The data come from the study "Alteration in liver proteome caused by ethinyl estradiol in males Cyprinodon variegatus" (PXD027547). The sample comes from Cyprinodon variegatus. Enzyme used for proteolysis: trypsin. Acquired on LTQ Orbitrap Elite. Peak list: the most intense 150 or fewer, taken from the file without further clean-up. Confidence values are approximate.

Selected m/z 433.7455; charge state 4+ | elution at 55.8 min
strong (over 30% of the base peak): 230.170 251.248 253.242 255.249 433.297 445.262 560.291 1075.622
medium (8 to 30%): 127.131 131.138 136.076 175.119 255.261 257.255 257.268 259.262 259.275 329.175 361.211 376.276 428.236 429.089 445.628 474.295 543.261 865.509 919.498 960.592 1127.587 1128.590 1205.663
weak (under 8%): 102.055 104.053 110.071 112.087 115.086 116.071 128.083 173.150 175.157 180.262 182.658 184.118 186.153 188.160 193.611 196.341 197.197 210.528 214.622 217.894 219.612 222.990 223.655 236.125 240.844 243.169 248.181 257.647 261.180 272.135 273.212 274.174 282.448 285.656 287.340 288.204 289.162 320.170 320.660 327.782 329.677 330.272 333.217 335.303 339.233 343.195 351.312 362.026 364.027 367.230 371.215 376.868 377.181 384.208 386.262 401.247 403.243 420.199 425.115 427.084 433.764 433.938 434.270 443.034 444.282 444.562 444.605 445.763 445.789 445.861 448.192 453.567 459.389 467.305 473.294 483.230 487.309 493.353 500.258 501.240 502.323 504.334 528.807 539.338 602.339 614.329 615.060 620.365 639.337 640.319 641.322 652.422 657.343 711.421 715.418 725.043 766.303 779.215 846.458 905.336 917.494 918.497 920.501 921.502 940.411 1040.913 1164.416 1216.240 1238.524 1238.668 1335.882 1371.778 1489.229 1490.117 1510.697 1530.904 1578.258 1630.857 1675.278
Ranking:
1. (+229.16)-MIEK(+229.16)DPN(+0.98)GGRR [high, 99%]
Modified residues: a TMT 6/10/11-plex tag on the N-terminus, a TMT 6/10/11-plex tag on K4 and deamidation on N7
Monoisotopic mass: 1730.9503 Da
Share of listed intensity explained: 35%
Bond coverage: 7 of 10
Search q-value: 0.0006
Source protein: Small ribosomal subunit protein eS19 (A0A3Q2EAQ2)
Residues: 112-122
Protein's organism: Cyprinodon variegatus
Measured neutral mass: 1730.953 Da
Interpreted peaks:
445.262	y4
230.170	intact tag
560.291	y5
1075.622	b5
329.175	y6^2+
127.131	reporter ion
175.119	y1
131.138	reporter ion
361.211	b1
543.261	y5-17
474.295	b2
960.592	b4
428.236	y4-17
272.135	y5-17^2+
333.217	a1
715.418	int. IEK(+229.16)D
602.339	int. EK(+229.16)D
371.215	y3-17
112.087	Imm-R-17
483.230	int. PN(+0.98)GGR
657.343	y6
214.622	y4-17^2+
102.055	Imm-E
640.319	y6-17
104.053	Imm-M
320.660	y6-17^2+
329.677	y6^2+ isotope
641.322	y6-17 isotope